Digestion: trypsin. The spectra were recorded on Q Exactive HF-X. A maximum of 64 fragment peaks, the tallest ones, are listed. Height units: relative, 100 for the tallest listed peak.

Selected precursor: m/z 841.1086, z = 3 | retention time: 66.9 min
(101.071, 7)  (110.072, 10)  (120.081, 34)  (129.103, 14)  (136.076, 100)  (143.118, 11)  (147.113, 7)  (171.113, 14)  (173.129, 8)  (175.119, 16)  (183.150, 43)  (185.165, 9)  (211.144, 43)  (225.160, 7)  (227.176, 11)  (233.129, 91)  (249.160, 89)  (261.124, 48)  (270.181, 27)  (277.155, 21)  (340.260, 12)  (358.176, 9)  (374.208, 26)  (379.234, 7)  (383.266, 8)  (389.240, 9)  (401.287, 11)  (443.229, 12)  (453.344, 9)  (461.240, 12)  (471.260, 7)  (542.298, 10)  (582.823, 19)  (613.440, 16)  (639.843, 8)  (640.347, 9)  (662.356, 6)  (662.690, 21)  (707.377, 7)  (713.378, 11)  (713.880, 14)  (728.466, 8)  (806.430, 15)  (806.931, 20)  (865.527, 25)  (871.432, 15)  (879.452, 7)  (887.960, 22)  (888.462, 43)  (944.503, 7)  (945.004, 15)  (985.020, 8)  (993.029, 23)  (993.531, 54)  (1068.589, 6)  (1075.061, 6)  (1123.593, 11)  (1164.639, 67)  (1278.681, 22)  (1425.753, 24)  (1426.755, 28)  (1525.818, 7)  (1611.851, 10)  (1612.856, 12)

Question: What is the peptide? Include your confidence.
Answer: YIPYPLYSVFNPSDHDLVLIR
Confidence: 99%
Next best: nothing close

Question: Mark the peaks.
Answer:
y1: 175.119
y3: 401.287
y5: 613.440
y6: 728.466
y7: 865.527
y10: 1164.639
y10++: 582.823
y11: 1278.681
y11++: 639.843
y12: 1425.753
y12++: 713.378
y14: 1611.851
y14++: 806.430
y15++: 887.960
y16++: 944.503
y17++: 993.029
b2: 277.155
b3: 374.208
y15-NH3++: 879.452
a2: 249.160
int IP-CO: 183.150
int IP: 211.144
int LI: 227.176
int PY-CO: 233.129
int PY: 261.124
int PYP: 358.176
int PLYS: 461.240
int IPYP: 471.260
int PLYSVF: 707.377
H immonium: 110.072
F immonium: 120.081
Y immonium: 136.076
y11++ isotope: 640.347
y12++ isotope: 713.880
y14++ isotope: 806.931
y15++ isotope: 888.462
y16++ isotope: 945.004
y12 isotope: 1426.755
y14 isotope: 1612.856